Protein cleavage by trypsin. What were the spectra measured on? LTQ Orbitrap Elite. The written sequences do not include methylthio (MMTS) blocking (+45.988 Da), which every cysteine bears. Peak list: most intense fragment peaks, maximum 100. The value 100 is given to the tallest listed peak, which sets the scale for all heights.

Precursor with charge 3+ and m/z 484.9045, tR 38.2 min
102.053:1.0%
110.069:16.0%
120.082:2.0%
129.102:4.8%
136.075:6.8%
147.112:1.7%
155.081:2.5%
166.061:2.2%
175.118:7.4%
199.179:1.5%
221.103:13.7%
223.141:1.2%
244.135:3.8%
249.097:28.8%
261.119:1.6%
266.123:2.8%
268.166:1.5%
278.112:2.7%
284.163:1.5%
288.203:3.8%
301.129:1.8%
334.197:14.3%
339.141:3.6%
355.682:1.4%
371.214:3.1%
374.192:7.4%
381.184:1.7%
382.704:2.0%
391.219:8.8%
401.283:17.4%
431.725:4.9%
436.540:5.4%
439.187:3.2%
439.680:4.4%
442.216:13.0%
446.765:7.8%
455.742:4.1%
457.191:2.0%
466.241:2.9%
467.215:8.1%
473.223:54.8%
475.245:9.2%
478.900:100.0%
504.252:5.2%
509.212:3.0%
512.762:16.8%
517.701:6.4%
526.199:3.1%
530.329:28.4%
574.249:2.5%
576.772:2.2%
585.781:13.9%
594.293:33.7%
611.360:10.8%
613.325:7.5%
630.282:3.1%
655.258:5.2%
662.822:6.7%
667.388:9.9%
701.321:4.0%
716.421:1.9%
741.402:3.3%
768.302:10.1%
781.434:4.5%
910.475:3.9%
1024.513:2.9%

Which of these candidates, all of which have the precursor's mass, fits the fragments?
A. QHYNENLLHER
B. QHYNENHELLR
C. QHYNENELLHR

Selected: B, QHYNENHELLR.

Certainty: 99%
Ions assigned:
- 110.069: immonium H
- 136.075: immonium Y
- 175.118: y1
- 249.097: b2-NH3
- 266.123: b2
- 278.112: YN internal
- 288.203: y2
- 301.129: HY internal
- 334.197: y5 2+
- 382.704: y6-NH3 2+
- 391.219: y6 2+
- 401.283: y3
- 442.216: y10 3+
- 455.742: y7 2+
- 478.900: p-H2O 3+
- 504.252: y8-NH3 2+
- 512.762: y8 2+
- 517.701: b8-H2O 2+
- 526.199: b4-NH3
- 530.329: y4
- 574.249: b9-H2O 2+
- 585.781: y9-NH3 2+
- 594.293: y9 2+
- 662.822: y10 2+
- 667.388: y5
- 768.302: b6-H2O
- 781.434: y6
- 910.475: y7
- 1024.513: y8